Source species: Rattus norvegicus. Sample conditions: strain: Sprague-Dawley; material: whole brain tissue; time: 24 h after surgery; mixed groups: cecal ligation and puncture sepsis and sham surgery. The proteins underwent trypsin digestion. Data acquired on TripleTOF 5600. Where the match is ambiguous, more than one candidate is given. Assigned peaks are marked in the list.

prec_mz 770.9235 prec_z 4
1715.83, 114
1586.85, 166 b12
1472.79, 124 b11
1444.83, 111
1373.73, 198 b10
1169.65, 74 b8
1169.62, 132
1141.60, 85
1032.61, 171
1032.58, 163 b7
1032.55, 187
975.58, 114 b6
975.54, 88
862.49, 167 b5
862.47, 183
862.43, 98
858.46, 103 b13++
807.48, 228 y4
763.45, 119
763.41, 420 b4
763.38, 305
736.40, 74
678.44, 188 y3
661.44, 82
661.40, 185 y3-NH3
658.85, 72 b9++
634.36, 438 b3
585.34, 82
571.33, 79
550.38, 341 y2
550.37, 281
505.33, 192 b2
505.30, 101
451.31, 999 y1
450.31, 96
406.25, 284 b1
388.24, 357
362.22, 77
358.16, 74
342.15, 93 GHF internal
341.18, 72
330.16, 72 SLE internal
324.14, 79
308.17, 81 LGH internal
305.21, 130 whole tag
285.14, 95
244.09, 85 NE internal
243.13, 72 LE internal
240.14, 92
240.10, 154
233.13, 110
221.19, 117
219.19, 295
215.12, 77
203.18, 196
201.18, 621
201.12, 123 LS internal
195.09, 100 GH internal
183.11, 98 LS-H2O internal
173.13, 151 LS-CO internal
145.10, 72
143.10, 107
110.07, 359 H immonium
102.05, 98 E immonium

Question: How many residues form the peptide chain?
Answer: Residue count: 23.

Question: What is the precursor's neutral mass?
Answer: 3079.665 Da, which is the difference m/z − 1.00728 multiplied by 4.

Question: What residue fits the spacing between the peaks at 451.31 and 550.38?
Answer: Gap: 99.07 | Match: valine (V) | Residue mass: 99.07

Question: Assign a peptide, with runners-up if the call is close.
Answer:
1. (itraq8)-TVEEVLGHFGVNESTGLSLEQVK(itraq8) (firm)

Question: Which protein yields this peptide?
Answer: Sarcoplasmic/endoplasmic reticulum calcium ATPase 2 (Atp2a2, P11507), residues 8 to 30.

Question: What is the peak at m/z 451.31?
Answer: The identity of the m/z 451.31 peak is y1: the last residue (K), charge 1+.

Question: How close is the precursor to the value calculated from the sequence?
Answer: Using the theoretical m/z of 770.9236, one obtains an error of -0.1 ppm.

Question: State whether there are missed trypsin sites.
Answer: Missed cleavages: none.